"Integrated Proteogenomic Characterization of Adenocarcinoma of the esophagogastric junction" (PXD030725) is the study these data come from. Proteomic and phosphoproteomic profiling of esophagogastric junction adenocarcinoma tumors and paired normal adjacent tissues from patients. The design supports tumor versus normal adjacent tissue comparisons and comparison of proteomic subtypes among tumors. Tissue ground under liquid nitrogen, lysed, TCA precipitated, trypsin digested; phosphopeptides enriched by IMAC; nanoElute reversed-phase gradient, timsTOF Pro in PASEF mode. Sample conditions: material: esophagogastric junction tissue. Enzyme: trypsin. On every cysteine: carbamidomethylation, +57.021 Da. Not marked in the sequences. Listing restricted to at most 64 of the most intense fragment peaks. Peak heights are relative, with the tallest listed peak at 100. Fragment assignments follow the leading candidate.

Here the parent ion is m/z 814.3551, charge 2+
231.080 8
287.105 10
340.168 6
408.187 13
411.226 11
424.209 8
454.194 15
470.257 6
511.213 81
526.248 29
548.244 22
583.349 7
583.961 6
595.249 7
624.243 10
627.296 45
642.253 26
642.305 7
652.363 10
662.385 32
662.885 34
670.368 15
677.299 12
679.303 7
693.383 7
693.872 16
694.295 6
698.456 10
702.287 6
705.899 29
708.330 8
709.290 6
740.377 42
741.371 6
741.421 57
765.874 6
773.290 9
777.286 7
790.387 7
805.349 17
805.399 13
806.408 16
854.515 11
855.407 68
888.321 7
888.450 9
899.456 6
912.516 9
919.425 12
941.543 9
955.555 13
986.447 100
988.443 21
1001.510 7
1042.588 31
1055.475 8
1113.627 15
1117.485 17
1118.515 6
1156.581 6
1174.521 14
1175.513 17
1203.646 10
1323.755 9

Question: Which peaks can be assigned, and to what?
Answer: y3 411.226, y4 526.248, y5 627.296, y6 740.377, y7 855.407, y8 986.447, y9 1117.485, y13(2+) 702.287, b5 454.194, b6 511.213, b7 642.253, b8 773.290, b9 888.321, b7-H2O 624.243, precursor-H2O(2+) 805.349

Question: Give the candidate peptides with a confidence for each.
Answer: [Gln->pyro-Glu]-QIGGDGMMDITDTYK
Confidence: firm
Apparently also in the isolation window: TSYGWIEIVGCADR, charge 2, m/z 813.88; its peaks: b5 595.249, y6 677.299, b6 708.330, y7 790.387, y8 919.425